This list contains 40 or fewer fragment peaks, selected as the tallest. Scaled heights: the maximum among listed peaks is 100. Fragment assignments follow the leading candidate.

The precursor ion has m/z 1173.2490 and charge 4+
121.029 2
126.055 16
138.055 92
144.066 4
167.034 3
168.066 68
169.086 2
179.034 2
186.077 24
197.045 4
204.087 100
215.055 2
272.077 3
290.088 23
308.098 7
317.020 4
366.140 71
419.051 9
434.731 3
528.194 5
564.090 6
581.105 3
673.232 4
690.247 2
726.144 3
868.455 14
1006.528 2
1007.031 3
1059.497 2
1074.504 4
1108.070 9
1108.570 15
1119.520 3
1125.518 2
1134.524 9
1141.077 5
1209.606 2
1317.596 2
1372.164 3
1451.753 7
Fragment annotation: nothing assigned
Top candidate: unknown
Measured neutral mass: 4688.967 Da

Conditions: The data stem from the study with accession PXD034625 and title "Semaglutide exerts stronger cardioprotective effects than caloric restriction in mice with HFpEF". Derived from Mus musculus. Recorded for this sample: material: blood plasma. Digested with trypsin. Peptides were fragmented with HCD.